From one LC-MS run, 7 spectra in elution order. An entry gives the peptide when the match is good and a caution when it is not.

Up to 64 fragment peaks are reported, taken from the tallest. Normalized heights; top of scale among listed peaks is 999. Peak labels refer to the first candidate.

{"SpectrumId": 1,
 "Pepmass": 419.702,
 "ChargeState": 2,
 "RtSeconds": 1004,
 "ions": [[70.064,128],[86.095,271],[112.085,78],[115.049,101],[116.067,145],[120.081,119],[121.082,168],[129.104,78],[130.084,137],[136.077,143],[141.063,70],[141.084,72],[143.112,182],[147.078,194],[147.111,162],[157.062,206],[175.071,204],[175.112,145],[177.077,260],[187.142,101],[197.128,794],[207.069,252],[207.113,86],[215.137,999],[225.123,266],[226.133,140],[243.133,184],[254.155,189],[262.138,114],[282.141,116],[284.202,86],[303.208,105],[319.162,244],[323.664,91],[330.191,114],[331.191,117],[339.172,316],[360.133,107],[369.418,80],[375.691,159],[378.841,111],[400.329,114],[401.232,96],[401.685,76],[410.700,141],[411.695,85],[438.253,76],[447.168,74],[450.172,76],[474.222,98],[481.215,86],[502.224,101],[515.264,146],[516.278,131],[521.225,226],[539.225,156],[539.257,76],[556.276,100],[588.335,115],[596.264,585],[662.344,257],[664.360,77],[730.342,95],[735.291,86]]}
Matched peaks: immonium L/I 86.095, y1-NH3+ 130.084, immonium Y 136.077, y1+ 147.111, a2+ 215.137, b2-H2O+ 225.123, b2+ 243.133, y2+ 262.138, b3-H2O+ 282.141, y3+ 319.162, prec-H2O++ 410.700, b5-H2O+ 502.224, y5-H2O+ 521.225, y6+ 596.264
Potential peptides: {"ELGGYGDK": "50%"}
Precursor neutral mass: 837.389 Da

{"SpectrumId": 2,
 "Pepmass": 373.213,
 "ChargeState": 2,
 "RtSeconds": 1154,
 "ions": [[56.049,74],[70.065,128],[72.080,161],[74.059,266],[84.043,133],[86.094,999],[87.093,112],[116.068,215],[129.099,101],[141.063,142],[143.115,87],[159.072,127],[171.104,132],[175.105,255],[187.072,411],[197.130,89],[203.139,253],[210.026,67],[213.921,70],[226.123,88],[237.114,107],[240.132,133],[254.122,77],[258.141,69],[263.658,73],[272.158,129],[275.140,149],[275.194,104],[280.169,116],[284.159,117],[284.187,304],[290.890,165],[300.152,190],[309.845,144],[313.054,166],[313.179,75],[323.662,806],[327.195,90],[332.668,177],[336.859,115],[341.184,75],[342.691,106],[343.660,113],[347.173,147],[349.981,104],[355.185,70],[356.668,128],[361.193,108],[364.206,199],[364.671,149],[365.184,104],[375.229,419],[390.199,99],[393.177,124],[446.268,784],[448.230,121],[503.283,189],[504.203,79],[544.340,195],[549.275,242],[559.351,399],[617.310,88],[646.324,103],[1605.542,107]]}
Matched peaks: nothing assigned
Potential peptides: not identified
Precursor neutral mass: 744.411 Da

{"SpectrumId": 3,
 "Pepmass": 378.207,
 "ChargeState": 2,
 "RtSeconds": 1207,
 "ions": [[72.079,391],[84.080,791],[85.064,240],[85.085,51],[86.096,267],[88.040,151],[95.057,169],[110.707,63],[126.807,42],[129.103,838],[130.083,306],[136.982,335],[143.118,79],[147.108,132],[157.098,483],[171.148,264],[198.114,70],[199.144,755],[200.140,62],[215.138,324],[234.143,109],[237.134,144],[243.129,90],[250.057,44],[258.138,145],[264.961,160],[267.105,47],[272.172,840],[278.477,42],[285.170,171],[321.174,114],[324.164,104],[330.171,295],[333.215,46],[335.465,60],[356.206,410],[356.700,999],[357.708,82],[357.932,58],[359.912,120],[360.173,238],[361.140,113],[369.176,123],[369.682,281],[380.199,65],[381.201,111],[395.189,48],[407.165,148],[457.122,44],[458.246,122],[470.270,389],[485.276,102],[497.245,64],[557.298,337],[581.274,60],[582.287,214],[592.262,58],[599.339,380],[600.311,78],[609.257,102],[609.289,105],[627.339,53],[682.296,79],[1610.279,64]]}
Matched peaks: nothing assigned
Potential peptides: not identified
Precursor neutral mass: 754.399 Da

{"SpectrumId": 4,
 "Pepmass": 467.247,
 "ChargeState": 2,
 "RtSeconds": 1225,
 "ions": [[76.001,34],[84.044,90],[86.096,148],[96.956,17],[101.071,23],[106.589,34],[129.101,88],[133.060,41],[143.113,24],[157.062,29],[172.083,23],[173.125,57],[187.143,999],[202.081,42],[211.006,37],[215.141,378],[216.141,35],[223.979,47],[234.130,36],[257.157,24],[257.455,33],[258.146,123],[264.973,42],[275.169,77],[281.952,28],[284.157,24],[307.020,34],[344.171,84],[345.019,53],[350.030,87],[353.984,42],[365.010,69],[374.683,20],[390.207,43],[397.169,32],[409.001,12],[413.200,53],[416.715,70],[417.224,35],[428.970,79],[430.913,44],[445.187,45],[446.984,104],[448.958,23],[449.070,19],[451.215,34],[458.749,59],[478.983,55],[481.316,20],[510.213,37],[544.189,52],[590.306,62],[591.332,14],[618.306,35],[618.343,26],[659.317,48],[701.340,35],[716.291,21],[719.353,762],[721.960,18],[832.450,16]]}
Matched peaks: nothing assigned
Potential peptides: unassigned
Precursor neutral mass: 932.479 Da

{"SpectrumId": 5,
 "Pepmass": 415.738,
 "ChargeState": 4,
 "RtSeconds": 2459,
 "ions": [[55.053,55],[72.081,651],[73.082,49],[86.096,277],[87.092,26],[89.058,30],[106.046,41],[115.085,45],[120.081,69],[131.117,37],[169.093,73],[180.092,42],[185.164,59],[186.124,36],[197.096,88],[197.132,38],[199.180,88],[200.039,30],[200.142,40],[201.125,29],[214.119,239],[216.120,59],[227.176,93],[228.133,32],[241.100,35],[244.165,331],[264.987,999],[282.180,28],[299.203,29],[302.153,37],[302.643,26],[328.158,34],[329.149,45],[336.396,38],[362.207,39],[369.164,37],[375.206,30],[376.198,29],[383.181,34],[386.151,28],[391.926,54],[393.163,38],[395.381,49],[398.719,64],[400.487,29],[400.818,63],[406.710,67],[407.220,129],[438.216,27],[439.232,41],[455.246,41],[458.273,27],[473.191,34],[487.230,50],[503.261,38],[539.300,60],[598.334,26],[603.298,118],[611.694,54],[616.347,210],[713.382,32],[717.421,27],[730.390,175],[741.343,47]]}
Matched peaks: nothing assigned
Potential peptides: no peptide assigned
Precursor neutral mass: 1658.923 Da

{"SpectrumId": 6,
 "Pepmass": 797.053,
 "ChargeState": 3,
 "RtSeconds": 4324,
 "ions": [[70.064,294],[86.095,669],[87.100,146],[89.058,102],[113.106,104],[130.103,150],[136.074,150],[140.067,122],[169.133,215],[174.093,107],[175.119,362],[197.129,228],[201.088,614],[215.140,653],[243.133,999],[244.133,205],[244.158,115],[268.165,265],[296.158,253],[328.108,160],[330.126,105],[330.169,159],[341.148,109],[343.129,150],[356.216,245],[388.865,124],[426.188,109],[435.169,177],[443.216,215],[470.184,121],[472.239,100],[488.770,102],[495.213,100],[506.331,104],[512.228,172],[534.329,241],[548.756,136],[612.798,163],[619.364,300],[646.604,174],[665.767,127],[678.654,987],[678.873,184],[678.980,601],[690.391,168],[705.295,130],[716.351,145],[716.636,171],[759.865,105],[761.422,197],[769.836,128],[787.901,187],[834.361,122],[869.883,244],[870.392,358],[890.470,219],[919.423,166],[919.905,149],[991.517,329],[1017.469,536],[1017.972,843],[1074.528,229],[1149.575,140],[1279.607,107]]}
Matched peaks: immonium P 70.064, immonium L/I 86.095, immonium L/I isotope 87.100, immonium Y 136.074, y1+ 175.119, a2+ 215.140, b2+ 243.133, int(AEE) 330.126, b3+ 356.216, b5-H2O+ 534.329, y17+++ 678.654, y18+++ 716.351, y12++ 769.836, y13++ 834.361, y14++ 869.883, y14++ isotope 870.392, y15++ 919.423, y17++ 1017.469, b18-NH3++ 1017.972
Potential peptides: {"ELLPVVAEEADERYPNEPYR": "80%"}
Precursor neutral mass: 2388.137 Da

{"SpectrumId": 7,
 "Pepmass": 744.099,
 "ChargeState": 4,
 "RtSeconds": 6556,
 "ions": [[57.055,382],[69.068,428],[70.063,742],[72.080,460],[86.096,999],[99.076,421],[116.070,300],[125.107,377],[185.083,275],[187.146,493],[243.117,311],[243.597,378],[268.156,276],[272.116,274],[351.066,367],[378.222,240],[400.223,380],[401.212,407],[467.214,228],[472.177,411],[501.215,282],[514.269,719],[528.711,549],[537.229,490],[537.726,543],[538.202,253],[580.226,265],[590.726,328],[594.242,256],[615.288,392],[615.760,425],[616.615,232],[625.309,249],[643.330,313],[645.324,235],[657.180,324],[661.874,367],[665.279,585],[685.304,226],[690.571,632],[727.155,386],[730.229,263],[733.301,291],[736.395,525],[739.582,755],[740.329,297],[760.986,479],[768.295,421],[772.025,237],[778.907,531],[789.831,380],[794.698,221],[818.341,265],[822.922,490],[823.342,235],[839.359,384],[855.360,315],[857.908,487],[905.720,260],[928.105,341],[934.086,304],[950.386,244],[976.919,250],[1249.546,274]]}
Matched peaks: nothing assigned
Potential peptides: not identified
Precursor neutral mass: 2972.367 Da

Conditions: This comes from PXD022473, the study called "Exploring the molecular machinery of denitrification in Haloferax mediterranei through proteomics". The sample comes from Haloferax mediterranei ATCC 33500. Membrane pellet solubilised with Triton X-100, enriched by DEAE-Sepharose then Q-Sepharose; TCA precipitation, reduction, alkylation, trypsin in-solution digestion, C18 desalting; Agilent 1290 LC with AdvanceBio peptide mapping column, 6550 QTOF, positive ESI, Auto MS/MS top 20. The sample: strain: R-4 (ATCC 33500); material: membrane fraction (detergent micelles); genotype: wild type; treatment: anaerobic with 50 mM nitrate (denitrifying); time: 6 days anaerobic incubation; medium: 20% salt water with 0.5% yeast extract; extract: Triton X-100 solubilised membrane proteins; method: reversed-phase peptide LC, positive ESI QTOF, Auto MS/MS. The peptides result from digestion with trypsin. The data were collected using CID fragmentation.